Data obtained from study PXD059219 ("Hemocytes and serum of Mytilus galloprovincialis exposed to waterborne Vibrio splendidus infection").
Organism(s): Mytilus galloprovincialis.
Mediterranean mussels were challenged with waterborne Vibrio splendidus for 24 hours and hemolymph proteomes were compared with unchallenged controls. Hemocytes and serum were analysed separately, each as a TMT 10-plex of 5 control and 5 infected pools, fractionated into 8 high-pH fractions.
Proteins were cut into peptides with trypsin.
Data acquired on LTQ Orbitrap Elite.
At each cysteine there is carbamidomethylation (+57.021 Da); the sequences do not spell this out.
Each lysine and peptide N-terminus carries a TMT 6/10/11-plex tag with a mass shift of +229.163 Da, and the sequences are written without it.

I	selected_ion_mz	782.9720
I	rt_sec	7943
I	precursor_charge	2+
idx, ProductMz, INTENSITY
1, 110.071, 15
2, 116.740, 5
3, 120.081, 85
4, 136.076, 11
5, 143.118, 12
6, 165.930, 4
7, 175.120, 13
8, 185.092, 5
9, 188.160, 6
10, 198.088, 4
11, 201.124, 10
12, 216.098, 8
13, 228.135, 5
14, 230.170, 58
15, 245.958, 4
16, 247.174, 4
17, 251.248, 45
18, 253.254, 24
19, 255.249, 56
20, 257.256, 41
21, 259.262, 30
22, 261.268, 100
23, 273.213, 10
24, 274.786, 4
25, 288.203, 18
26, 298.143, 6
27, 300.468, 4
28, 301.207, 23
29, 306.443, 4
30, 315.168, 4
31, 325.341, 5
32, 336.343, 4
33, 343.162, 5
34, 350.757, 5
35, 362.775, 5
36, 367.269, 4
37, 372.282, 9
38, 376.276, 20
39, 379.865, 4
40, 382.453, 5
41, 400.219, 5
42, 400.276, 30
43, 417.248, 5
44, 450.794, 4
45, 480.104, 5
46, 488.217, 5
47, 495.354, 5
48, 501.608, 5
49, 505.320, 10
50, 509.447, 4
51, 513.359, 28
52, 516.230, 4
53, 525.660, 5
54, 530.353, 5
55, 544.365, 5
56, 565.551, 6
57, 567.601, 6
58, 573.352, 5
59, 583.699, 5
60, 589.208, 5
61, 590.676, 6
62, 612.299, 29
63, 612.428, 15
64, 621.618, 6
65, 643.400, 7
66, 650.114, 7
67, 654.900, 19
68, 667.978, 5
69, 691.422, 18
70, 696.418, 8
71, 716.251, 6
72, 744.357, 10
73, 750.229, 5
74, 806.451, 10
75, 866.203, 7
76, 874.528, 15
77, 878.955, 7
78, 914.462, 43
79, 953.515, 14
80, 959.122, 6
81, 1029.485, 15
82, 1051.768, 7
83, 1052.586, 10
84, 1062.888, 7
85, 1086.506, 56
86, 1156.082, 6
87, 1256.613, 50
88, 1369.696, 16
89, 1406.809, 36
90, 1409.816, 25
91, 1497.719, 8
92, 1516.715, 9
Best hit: AVIVFDSVEK (near certain)
Formula: C67[13C]8H123N13[15N]2O20; Monoisotopic mass: 1563.9278 Da; Matched intensity: 27%; Bonds covered: 8 of 9; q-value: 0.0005; Observed mass: 1563.929 Da
Annotation: 120.08 = immonium F; 230.17 = intact tag; 273.21 = a1; 301.21 = b1; 372.28 = a2; 376.28 = y1; 400.28 = b2; 495.35 = b3-H2O; 505.32 = y2; 513.36 = b3; 612.43 = b4; 691.42 = y4; 806.45 = y5; 874.53 = b6; 953.52 = y6; 1052.59 = y7